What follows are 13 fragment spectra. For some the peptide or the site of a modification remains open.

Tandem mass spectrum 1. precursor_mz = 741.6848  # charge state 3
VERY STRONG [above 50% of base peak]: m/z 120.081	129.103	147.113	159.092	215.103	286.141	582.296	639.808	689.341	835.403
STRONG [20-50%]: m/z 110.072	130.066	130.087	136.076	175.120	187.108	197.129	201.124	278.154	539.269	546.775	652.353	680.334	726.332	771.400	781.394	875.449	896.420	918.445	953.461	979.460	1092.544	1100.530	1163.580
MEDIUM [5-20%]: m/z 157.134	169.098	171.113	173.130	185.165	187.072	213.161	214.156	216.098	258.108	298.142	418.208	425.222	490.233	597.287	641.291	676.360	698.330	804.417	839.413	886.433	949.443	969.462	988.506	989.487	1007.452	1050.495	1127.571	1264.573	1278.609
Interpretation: QLNSESLSQWTNPSTM[Oxidation]ANAK
ID confidence: probable
Calculated monoisotopic mass: 2222.0274 Da | Cleavages seen: 5 of 19 | Stretches of unproven order: Q1-L7, S8-W10, P13-A19
What each peak is:
129.10  y1-18
130.09  y1-17
147.11  y1
159.09  W immonium
201.12  y2-17
214.16  a2
286.14  int(PST)
418.21  y8^2
641.29  b6-18
726.33  y13^2
771.40  y8-64
835.40  y8
949.44  y9
969.46  b9-18
1050.50  y10

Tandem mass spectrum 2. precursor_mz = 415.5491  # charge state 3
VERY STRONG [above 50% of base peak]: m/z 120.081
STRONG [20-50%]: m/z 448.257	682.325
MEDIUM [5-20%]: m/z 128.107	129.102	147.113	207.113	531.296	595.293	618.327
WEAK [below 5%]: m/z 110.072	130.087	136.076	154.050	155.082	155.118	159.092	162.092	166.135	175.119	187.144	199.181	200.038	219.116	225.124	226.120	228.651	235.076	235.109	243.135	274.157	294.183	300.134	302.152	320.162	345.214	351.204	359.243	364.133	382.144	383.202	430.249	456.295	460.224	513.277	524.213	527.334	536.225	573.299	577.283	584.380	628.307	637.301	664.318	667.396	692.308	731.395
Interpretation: QQRTNNENIK
ID confidence: probable
Calculated monoisotopic mass: 1243.6269 Da | Cleavages seen: 3 of 9 | Stretches of unproven order: Q1-R3, T4-N5, N6-I9
What each peak is:
129.10  y1-18
130.09  y1-17
147.11  y1
207.11  b3^2
243.14  y4-18^2
628.31  b5

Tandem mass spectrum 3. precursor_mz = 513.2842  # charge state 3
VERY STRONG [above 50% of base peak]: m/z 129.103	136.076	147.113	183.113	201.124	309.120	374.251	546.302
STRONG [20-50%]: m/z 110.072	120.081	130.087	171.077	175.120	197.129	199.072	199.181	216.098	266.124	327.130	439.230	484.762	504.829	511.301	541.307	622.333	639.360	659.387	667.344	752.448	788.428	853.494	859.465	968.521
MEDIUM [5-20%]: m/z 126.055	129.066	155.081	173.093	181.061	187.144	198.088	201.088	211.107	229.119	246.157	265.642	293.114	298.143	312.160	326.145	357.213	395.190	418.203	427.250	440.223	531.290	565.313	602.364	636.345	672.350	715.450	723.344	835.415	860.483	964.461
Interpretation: QSQLIDTLQHQVK
ID confidence: secure
Calculated monoisotopic mass: 1536.8260 Da | Cleavages seen: 8 of 12 | Stretches of unproven order: Q1-S2, Q3-L4, H10-V12
What each peak is:
110.07  H immonium
129.10  y1-18
130.09  y1-17
147.11  y1
198.09  b2-18
199.07  b2-17
216.10  b2
326.15  b3-18
327.13  b3-17
357.21  y3-17
427.25  y7^2
439.23  b4-18
484.76  y8^2
511.30  y4
541.31  y9^2
622.33  y5-17
639.36  y5
667.34  b6-18
752.45  y6
853.49  y7
968.52  y8

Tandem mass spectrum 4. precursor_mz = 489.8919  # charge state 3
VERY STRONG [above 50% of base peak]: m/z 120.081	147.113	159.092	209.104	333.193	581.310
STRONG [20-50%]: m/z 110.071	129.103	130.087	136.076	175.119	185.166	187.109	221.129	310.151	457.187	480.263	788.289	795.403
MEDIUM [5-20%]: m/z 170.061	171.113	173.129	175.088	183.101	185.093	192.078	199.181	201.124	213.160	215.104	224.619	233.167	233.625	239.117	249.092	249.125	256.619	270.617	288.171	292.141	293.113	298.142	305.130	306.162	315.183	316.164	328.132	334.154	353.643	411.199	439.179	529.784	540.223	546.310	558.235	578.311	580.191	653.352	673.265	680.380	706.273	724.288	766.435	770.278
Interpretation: AHTM[Oxidation]TDDVTFWK
ID confidence: secure
Calculated monoisotopic mass: 1466.6500 Da | Cleavages seen: 10 of 11 | Stretches of unproven order: A1-H2
What each peak is:
110.07  H immonium
120.08  F immonium
129.10  y1-18
130.09  y1-17
147.11  y1
159.09  W immonium
173.13  int(VT-28)
187.11  int(DV-28)
201.12  int(VT)
209.10  b2
215.10  int(DV)
221.13  int(TF-28)
239.12  int(HT)
249.09  int(TM[Oxidation])
249.13  int(TF)
270.62  b5-18^2
292.14  b3-18
306.16  int(FW-28)
310.15  b3
315.18  y2-18
316.16  y2-17
328.13  b6-18^2
333.19  y2
334.15  int(FW)
439.18  b4-18
457.19  b4
480.26  y3
540.22  b5-18
558.24  b5
581.31  y4
673.27  b6
680.38  y5
724.29  b7-64
770.28  b7-18
788.29  b7
795.40  y6

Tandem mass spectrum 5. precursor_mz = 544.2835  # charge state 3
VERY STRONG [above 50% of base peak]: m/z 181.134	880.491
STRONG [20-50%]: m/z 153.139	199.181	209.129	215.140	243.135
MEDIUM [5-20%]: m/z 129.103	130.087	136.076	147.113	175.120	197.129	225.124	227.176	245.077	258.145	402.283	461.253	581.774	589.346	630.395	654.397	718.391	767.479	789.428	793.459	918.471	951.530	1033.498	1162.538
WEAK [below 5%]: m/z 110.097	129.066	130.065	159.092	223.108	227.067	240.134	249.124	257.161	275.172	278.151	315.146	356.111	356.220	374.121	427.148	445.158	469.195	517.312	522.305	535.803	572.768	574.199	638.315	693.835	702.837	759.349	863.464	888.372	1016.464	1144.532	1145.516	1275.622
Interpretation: IIEIEDEAEKWQK
ID confidence: secure
Calculated monoisotopic mass: 1629.8250 Da | Cleavages seen: 11 of 12 | Stretches of unproven order: none
What each peak is:
129.10  y1-18
130.09  y1-17
147.11  y1
159.09  W immonium
199.18  a2
227.18  b2
257.16  y2-18
258.15  y2-17
275.17  y2
356.11  int(EDE-18)
356.22  b3
374.12  int(EDE)
445.16  int(EDEA)
461.25  y3
572.77  y9-18^2
581.77  y9^2
589.35  y4
638.32  y10^2
693.84  y11-18^2
702.84  y11^2
718.39  y5
789.43  y6
918.47  y7
1016.46  y8-17
1033.50  y8
1144.53  y9-18
1145.52  y9-17
1162.54  y9
1275.62  y10

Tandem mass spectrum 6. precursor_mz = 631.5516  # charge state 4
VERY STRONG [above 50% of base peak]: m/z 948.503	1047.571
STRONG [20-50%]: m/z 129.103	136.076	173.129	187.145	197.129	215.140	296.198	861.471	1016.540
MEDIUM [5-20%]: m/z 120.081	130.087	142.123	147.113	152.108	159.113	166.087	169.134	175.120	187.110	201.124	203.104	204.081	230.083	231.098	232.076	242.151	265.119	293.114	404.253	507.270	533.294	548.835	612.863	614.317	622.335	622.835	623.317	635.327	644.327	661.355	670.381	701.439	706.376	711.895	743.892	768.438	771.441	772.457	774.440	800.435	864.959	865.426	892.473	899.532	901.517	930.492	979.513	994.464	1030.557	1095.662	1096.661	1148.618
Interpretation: LQEDKEQM[Oxidation]AQQLAEETQGFQR
ID confidence: probable
Calculated monoisotopic mass: 2522.1707 Da | Cleavages seen: 7 of 20 | Stretches of unproven order: L1-Q2, E3-K5, E6-A13, E15-T16, G18-Q20
What each peak is:
120.08  F immonium
175.12  y1
242.15  b2
507.27  y4
614.32  b5
635.33  y5
865.43  y7
994.46  y8

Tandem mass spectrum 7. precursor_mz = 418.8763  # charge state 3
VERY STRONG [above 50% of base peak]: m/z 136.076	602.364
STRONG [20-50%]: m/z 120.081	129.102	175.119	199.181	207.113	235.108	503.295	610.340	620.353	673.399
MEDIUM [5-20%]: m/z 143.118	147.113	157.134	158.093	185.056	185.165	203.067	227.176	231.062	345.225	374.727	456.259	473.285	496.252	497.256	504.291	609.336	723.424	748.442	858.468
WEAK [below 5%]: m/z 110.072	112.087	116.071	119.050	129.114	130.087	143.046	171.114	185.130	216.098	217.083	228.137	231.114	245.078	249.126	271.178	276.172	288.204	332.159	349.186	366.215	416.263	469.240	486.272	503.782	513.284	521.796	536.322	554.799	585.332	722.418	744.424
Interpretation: DDEFKFQGLR
ID confidence: secure
Calculated monoisotopic mass: 1253.6041 Da | Cleavages seen: 7 of 9 | Stretches of unproven order: E3-F4
What each peak is:
112.09  R-17 immonium
120.08  F immonium
129.11  R immonium
158.09  y1-17
175.12  y1
203.07  a2
231.06  b2
271.18  y2-17
288.20  y2
345.23  y3
366.22  y6-17^2
374.73  y6^2
456.26  y4-17
473.29  y4
503.78  y8-18^2
620.35  y5
748.44  y6

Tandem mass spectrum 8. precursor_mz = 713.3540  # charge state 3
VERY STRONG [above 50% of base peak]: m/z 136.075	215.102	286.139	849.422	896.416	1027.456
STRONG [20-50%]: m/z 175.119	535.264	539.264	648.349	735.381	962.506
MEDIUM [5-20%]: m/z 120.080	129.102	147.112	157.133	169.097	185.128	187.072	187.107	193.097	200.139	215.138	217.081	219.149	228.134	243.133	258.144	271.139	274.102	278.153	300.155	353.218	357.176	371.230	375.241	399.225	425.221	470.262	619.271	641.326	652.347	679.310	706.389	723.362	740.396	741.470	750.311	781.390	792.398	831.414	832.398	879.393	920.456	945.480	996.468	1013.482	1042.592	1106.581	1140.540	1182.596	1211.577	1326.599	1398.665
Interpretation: LENINGVTDGYLNSLC[Carbamidomethyl]TVR
ID confidence: probable
Calculated monoisotopic mass: 2137.0474 Da | Cleavages seen: 13 of 18 | Stretches of unproven order: L1-E2, N5-G6, T8-D9, C16-V18
What each peak is:
136.08  Y immonium
175.12  y1
200.14  int(NI-28)
215.14  a2
217.08  int(TD)
228.13  int(NI)
243.13  b2
258.14  int(GVT)
271.14  int(NGV)
274.10  int(TDG)
357.18  b3
425.22  y7^2
470.26  b4
535.26  y4
641.33  b6
648.35  y5
723.36  b7-17
735.38  y6
740.40  b7
831.41  y7-18
832.40  y7-17
849.42  y7
945.48  y8-17
962.51  y8
996.47  b10-17
1013.48  b10
1182.60  y10
1398.67  y12

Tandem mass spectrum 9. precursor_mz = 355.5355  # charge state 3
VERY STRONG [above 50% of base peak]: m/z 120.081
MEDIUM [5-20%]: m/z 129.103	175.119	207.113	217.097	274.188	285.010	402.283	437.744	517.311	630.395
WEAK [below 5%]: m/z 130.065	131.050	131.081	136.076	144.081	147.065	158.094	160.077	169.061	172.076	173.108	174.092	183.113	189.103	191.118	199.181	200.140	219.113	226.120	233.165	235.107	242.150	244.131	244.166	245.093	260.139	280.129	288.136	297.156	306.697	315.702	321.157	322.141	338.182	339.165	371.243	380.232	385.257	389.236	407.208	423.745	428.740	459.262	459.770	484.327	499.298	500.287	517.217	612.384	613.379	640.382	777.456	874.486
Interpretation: TWFVRDLK
ID confidence: favoured
What each peak is:
120.08  F immonium
129.10  y1-18
260.14  a2
288.14  b2
306.70  y5-18^2
315.70  y5^2
380.23  y6-18^2
389.24  y6^2
407.21  a3
612.38  y5-18
630.40  y5

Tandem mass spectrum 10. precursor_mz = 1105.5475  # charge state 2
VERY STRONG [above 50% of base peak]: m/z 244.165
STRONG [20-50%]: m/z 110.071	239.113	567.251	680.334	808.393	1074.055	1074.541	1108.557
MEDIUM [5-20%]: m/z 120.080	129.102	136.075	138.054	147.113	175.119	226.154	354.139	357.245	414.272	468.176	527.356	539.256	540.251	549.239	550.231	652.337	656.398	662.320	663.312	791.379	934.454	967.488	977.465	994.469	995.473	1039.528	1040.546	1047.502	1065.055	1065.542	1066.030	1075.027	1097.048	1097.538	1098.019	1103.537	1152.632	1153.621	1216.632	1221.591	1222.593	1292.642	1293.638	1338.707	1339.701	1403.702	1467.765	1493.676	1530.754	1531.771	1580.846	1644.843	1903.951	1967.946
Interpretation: HTDNVIQWLNAM[Oxidation]DEIGLPK
ID confidence: secure
Calculated monoisotopic mass: 2209.0838 Da | Cleavages seen: 16 of 18 | Stretches of unproven order: H1-T2, M12-D13
What each peak is:
110.07  H immonium
129.10  y1-18
147.11  y1
226.15  y2-18
239.11  b2
244.17  y2
354.14  b3
357.25  y3
414.27  y4
468.18  b4
527.36  y5
539.26  a5
549.24  b5-18
550.23  b5-17
567.25  b5
652.34  a6
656.40  y6
662.32  b6-18
663.31  b6-17
680.33  b6
791.38  b7-17
808.39  b7
994.47  b8
995.47  b8 13C
1097.05  precursor-17^2
1103.54  y10
1216.63  y11
1221.59  b10
1222.59  b10 13C
1292.64  b11
1338.71  y12-64
1339.70  y12-64 13C
1530.75  y13

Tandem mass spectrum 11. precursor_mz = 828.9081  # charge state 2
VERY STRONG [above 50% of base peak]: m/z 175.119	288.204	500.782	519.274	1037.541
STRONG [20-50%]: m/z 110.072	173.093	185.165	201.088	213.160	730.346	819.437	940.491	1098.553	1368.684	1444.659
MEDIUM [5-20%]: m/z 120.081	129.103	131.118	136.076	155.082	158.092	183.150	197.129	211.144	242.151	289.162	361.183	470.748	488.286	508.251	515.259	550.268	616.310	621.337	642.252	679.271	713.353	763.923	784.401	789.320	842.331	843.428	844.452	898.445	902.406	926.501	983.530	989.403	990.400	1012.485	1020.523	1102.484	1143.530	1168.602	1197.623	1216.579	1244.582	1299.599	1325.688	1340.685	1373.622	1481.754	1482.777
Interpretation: IVAETMNNYLFGER
ID confidence: secure
Calculated monoisotopic mass: 1655.7977 Da | Cleavages seen: 11 of 13 | Stretches of unproven order: I1-V2, G12-E13
What each peak is:
120.08  F immonium
136.08  Y immonium
158.09  y1-17
175.12  y1
185.17  a2
213.16  b2
361.18  y3
508.25  y4
621.34  y5
784.40  y6
898.45  y7
1012.49  y8
1143.53  y9
1244.58  y10
1373.62  y11
1444.66  y12

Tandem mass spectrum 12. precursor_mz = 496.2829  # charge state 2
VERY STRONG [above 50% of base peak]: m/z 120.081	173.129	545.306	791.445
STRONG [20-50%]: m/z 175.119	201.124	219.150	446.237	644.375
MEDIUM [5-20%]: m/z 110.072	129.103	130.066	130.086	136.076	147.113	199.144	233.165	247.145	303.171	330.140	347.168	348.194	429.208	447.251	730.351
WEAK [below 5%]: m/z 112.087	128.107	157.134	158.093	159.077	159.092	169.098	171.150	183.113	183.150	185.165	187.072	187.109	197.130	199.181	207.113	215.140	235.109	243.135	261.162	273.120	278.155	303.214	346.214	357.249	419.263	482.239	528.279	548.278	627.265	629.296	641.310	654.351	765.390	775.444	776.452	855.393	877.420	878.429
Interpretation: SLFVVVGDR
ID confidence: secure
Calculated monoisotopic mass: 990.5498 Da | Cleavages seen: 6 of 8 | Stretches of unproven order: S1-L2, G7-D8
What each peak is:
112.09  R-17 immonium
120.08  F immonium
158.09  y1-17
171.15  int(VV-28)
173.13  a2
175.12  y1
183.11  b2-18
199.14  int(VV)
201.12  b2
219.15  int(FV-28)
233.17  int(LF-28)
247.15  int(FV)
261.16  int(LF)
273.12  y2-17
330.14  y3-17
346.21  int(FVV)
347.17  y3
348.19  b3
429.21  y4-17
446.24  y4
528.28  y5-17
545.31  y5
644.38  y6
791.45  y7

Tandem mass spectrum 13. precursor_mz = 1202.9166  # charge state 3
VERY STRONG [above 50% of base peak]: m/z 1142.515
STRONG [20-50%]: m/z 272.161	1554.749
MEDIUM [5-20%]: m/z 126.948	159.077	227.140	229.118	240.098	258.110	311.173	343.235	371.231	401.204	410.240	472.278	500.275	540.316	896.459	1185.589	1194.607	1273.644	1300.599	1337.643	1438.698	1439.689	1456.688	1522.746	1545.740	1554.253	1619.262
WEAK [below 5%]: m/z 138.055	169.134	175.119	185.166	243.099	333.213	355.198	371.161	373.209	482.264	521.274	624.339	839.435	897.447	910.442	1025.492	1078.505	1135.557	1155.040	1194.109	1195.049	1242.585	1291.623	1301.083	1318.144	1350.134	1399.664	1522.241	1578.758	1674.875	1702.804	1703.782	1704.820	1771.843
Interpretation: TGLVEPVNVVDNGDGTHTVTYTPSQEGPYM[Oxidation]VSVK
ID confidence: probable
Calculated monoisotopic mass: 3605.7196 Da | Cleavages seen: 13 of 33 | Stretches of unproven order: T1-G2, P6-D11, N12-H17, T18-V19, T20-Y21, P23-Q25, P28-V31, S32-K34
What each peak is:
159.08  b2
272.16  b3
311.17  int(PVN)
333.21  y3
343.24  a4
371.23  b4
410.24  int(PVNV)
472.28  a5
482.26  b5-18
500.28  b5
624.34  int(PVNVVD)
839.44  y7
896.46  y8
1025.49  y9
1135.56  b22^2
1242.59  y23^2
1273.64  y12-64
1291.62  b25^2
1337.64  y12
1438.70  y13
1439.69  y13 13C
1522.24  y29-64^2
1545.74  y29-17^2
1554.25  y29^2
1702.80  y15
1704.82  b17

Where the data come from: Organism: Homo sapiens. The sample: material: integrin adhesion complexes from keratinocytes; time: 72 h culture; extract: DTBP-crosslinked integrin adhesion complex isolation, in-gel trypsin digestion. The protease used was trypsin. Spectra from Q Exactive HF.